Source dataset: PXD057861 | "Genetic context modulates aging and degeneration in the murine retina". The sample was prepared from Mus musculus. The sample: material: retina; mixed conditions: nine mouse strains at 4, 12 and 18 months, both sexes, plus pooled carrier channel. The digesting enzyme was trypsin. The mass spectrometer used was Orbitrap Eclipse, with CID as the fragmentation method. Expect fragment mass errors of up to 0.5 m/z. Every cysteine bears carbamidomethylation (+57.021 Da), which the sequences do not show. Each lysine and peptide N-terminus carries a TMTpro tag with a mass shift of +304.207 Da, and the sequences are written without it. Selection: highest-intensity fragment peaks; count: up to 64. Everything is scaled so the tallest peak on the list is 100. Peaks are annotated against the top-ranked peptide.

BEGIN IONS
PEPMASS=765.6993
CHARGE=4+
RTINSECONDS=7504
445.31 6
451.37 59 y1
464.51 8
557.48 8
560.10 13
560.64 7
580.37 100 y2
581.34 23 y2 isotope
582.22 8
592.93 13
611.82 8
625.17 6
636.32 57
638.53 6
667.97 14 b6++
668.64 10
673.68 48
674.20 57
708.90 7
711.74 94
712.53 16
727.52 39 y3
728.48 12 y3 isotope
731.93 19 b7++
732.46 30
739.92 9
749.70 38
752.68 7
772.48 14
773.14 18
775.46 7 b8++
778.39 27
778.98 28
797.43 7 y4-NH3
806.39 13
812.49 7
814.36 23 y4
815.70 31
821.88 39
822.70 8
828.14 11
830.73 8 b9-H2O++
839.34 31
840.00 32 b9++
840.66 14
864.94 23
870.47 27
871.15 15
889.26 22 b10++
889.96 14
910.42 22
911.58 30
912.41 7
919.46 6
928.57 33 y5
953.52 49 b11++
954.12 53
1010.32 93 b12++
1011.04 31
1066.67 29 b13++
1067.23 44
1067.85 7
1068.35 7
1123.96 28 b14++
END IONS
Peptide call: LIKEELQSQVELLNSFEK [high]
Modified residues: only the fixed ones; Precursor mass error: -1.8 ppm; Intensity explained: 38%; Residues whose order the peaks leave open: L1-L6